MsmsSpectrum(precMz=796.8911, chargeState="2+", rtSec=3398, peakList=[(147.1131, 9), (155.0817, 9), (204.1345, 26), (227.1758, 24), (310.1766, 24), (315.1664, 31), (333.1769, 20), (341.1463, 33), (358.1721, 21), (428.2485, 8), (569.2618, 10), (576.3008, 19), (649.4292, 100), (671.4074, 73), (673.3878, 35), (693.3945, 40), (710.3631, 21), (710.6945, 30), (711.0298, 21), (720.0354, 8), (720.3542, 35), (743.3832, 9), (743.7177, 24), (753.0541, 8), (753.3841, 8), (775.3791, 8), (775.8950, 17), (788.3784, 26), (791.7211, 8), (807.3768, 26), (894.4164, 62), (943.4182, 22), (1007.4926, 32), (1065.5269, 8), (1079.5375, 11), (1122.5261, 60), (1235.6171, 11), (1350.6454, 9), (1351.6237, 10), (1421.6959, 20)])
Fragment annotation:
y1: 147.1131
y2: 204.1345
y3: 333.1769
y6: 576.3008
y8: 720.3542
y9: 807.3768
y10: 894.4164
y11: 1007.4926
y12: 1122.5261
y13: 1235.6171
y14: 1350.6454
b3: 358.1721
y3-18: 315.1664
b3-17: 341.1463
b5-17: 569.2618
prec-17^2+: 788.3784
Rank 1: (carb)-KADIDLSSGSSGVEGK [fairly high]
Elemental formula: C64H109N19O28
Matched intensity: 44%
Bond coverage: 11 of 15
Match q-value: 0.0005
From protein: ubiquitinyl hydrolase 1 (Otud4, A0ABK0LA32)
Position in protein: 938-953
Organism: Rattus norvegicus
Neutral mass: 1591.768 Da

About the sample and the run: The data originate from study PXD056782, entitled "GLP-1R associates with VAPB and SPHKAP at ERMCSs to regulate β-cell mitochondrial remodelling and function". The sample was obtained from Rattus norvegicus. Protease for the digest: trypsin. Mass spectrometer: Q Exactive. Fragmentation method: HCD.